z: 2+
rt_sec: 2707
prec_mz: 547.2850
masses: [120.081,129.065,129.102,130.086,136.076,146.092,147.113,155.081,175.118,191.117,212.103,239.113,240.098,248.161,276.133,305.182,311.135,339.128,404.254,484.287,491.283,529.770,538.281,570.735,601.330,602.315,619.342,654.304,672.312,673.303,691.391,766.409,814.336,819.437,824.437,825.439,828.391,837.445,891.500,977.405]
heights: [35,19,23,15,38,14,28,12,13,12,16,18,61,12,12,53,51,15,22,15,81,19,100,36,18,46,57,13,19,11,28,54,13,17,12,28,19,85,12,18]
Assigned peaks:
- 120.081: imm F
- 129.102: y1-H2O
- 130.086: y1-NH3
- 147.113: y1
- 239.113: b2-H2O
- 240.098: b2-NH3
- 248.161: y2
- 276.133: int(FQ)
- 305.182: y3
- 311.135: b3-NH3
- 404.254: y4
- 491.283: y5
- 538.281: precursor-H2O^2
- 601.330: y6-H2O
- 602.315: y6-NH3
- 619.342: y6
- 672.312: b6-H2O
- 766.409: y7
- 819.437: y8-H2O
- 837.445: y8
Possible identities: {"QQAFQSVGTK": "very high"}
Chemical formula: C47H76N14O16 | Monoisotopic mass: 1092.5564 Da | Precursor mass error: -0.8 ppm | Share of listed intensity explained: 69% | Bond coverage: 8 of 9 | Cleavage: one end was not made by the enzyme | Residues the ladder does not order: none

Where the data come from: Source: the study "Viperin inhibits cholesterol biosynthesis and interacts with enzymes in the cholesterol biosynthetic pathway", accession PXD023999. The sample is from Homo sapiens. Experimental condition: strain: HEK293T; material: cells; genotype: 3x-FLAG empty vector; treatment: anti-FLAG pull-down; extract: anti-FLAG immunoprecipitation. The proteins had been digested by trypsin. The instrument in this experiment was Orbitrap Fusion; ions were fragmented by HCD.